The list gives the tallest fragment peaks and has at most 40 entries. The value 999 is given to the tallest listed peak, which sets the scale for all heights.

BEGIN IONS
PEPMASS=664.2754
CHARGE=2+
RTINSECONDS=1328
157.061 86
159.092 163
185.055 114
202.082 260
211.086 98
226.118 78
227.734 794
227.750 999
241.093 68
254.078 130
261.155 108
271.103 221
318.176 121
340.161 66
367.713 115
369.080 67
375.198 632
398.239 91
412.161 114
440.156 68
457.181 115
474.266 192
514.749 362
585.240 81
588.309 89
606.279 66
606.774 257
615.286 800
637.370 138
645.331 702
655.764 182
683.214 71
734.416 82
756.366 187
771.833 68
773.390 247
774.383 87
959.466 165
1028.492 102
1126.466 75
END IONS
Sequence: SNS(ph)WQGNVGGNK (0.99)
Mods: phosphorylation on S3; Elemental formula: C51H79N18O22P; Bond coverage: 9 of 11; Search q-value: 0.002; Order not shown by the fragments: S1-N2, N11-K12
Peak annotations:
y2 261.155
y3 318.176
y4 375.198
y5 474.266
y6 588.309
y7 645.331
y8 773.390
y9 959.466
y10 1126.466
b2 202.082
b3 369.080
b5 683.214
y8-NH3 756.366
y10-H3PO4 1028.492
y10-H3PO4²⁺ 514.749
b2-NH3 185.055
b3-H3PO4 271.103
b4-H3PO4 457.181
b5-H3PO4 585.240
parent-H3PO4²⁺ 615.286
parent-NH3²⁺ 655.764
imm(W) 159.092

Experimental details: The digest was prepared with trypsin. Fragmentation: HCD.